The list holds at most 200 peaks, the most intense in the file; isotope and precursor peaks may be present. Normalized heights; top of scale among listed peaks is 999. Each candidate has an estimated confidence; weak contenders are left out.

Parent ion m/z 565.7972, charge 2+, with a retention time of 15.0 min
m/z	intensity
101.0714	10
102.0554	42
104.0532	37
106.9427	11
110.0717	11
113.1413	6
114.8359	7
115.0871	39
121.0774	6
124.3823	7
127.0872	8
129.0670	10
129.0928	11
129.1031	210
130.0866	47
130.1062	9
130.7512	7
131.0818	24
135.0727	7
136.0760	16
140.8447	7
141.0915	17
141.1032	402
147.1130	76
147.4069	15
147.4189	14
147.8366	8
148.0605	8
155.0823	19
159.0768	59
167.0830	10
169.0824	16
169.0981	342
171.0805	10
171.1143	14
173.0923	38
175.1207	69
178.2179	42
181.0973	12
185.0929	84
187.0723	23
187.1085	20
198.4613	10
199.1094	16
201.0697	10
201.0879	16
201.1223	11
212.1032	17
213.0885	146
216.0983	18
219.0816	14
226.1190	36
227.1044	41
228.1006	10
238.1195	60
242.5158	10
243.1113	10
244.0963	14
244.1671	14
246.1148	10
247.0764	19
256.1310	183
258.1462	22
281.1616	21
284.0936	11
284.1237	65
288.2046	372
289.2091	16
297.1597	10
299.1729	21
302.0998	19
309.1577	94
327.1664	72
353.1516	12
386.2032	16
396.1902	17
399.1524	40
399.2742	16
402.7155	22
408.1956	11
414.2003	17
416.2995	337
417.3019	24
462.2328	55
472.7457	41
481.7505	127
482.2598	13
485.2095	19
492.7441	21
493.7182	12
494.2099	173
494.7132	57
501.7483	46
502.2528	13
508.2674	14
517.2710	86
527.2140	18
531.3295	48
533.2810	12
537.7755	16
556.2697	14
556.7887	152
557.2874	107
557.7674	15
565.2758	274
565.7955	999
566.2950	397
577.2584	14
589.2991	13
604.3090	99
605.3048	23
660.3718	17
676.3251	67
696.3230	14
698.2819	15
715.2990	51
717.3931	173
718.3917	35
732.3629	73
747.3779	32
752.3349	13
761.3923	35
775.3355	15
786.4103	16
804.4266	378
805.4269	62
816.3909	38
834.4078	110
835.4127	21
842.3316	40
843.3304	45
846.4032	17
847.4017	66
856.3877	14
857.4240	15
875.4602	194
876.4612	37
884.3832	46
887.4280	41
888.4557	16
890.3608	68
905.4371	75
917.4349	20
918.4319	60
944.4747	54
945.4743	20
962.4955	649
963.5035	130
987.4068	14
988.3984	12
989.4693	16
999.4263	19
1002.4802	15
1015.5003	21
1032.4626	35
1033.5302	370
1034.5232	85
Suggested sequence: PASASGEDLRK [0.99]
Molecular formula: C46H79N15O18 | Monoisotopic mass: 1129.5728 Da | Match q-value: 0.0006 | Termini: one end was not made by the enzyme
Labelled peaks: 102.0554 [imm(E)]; 129.1031 [y1-H2O]; 130.0866 [y1-NH3]; 130.1062 [y1-H2O 13C]; 131.0818 [int. AS-CO]; 141.1032 [a2]; 147.1130 [y1]; 159.0768 [int. AS]; 169.0981 [b2]; 187.0723 [int. GE]; 216.0983 [int. ASG]; 238.1195 [b3-H2O]; 256.1310 [b3]; 284.0936 [int. GED-H2O]; 299.1729 [a4]; 302.0998 [int. GED]; 309.1577 [b4-H2O]; 327.1664 [b4]; 386.2032 [a5]; 396.1902 [b5-H2O]; 399.2742 [y3-NH3]; 402.7155 [y7²⁺]; 414.2003 [b5]; 416.2995 [y3]; 417.3019 [y3 13C]; 472.7457 [y9-H2O²⁺]; 481.7505 [y9²⁺]; 482.2598 [y9²⁺ 13C]; 492.7441 [b10²⁺]; 508.2674 [y10-H2O²⁺]; 517.2710 [y10²⁺]; 531.3295 [y4]; 556.7887 [precursor-H2O²⁺]; 557.2874 [precursor-H2O²⁺ 13C]; 565.7955 [precursor²⁺]; 566.2950 [precursor²⁺ 13C]; 660.3718 [y5]; 715.2990 [b8]; 717.3931 [y6]; 718.3917 [y6 13C]; 786.4103 [y7-H2O]; 804.4266 [y7]; 805.4269 [y7 13C]; 875.4602 [y8]; 876.4612 [y8 13C]; 944.4747 [y9-H2O]; 945.4743 [y9-H2O 13C]; 962.4955 [y9]; 963.5035 [y9 13C]; 1033.5302 [y10]; 1034.5232 [y10 13C]

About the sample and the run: Conditions of this sample: run type: standard; material: synthetic tryptic peptide pool. Instrument: Orbitrap Fusion ETD; fragmentation: HCD. Material: synthetic peptides.